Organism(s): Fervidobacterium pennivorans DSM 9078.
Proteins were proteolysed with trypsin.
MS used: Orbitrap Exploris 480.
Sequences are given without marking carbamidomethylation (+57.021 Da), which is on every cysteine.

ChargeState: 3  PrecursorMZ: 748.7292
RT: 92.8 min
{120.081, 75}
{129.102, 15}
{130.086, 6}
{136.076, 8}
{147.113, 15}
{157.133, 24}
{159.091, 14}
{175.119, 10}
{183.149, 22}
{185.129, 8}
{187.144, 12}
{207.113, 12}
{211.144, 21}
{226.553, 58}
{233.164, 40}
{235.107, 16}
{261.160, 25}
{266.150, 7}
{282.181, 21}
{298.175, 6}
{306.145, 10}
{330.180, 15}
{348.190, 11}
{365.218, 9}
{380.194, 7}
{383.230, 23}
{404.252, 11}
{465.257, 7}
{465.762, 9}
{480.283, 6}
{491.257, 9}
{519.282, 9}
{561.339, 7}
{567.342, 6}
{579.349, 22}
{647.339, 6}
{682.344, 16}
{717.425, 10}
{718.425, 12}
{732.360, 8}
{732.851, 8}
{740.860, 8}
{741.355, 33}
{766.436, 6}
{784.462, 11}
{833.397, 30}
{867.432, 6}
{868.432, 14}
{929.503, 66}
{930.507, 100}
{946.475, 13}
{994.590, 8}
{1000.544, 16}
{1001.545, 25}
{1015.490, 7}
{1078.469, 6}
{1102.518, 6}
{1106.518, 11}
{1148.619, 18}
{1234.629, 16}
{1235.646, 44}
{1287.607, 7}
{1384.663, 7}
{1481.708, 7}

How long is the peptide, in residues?
Residue count: 21.

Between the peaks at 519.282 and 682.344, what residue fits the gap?
With a residue mass of 163.063, tyrosine (Y) matches the gap of 163.062.

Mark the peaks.
147.113 [y1 +K]; 404.252 [y4 +SAV]; 519.282 [y5 +N(+0.98)]; 682.344 [y6 +Y]; 868.432 [y7 +W]; 1015.490 [y8 +F]; 1102.518 [y9 +S]; 1287.607 [y11 +AN]; 1384.663 [y12 +P]; 1481.708 [y13 +P]; 741.355 [y13++]; 185.129 [b2 +AI]; 282.181 [b3 +P]; 567.342 [b6 +LAT]; 129.102 [y1-H2O]; 130.086 [y1-NH3]; 732.360 [y13-H2O++]; 732.851 [y13-NH3++]; 157.133 [a2]; 266.150 [PPA internal]; 298.175 [TPV internal]; 365.218 [VPPA internal]; 380.194 [PPAN internal]; 383.230 [PLAT internal]; 480.283 [PLATP internal]; 579.349 [PLATPV internal]; 120.081 [imm(F)]; 136.076 [imm(Y)]; 159.091 [imm(W)]

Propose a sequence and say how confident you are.
- AIPLATPVPPANSFWYN(+0.98)SAVK [near certain, 99%]

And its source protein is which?
ABC-type dipeptide transport system, periplasmic component (Ferpe_1462, H9UDD8), residues 360 to 380.

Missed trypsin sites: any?
Zero missed sites.

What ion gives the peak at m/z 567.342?
For m/z 567.342, the assignment is b6: the first 6 residues (AIPLAT), charge 1+.

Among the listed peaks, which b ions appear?
b2, b3 and b6.